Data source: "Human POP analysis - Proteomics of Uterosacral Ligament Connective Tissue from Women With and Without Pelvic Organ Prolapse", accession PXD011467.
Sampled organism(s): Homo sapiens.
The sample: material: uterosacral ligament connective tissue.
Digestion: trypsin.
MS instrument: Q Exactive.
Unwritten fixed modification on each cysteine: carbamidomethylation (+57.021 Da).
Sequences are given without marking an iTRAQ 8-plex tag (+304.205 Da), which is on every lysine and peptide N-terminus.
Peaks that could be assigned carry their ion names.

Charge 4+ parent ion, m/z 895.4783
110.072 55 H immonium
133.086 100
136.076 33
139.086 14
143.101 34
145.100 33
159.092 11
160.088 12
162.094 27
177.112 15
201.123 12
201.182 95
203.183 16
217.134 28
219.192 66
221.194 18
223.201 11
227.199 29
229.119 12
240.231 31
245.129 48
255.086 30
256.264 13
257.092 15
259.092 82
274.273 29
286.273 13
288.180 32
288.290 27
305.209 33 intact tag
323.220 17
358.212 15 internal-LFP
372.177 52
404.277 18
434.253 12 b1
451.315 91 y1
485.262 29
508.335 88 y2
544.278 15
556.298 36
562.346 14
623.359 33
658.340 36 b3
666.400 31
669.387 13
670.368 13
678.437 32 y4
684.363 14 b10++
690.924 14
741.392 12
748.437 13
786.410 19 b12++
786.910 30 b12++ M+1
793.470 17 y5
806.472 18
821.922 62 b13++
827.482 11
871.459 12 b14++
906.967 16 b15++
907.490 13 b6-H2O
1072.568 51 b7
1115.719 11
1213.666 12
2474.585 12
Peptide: ESHPGLFPPTFGAVAPFLADLDTTDGLGK
P(correct): 0.90
Next best: none found
Modifications: only the fixed ones
Molecular formula: C151[13C]14H252N38[15N]2O48
Precursor mass error: -2.2 ppm
Explained intensity: 32%
Bond coverage: 12 of 28
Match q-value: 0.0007
Protein's organism: Homo sapiens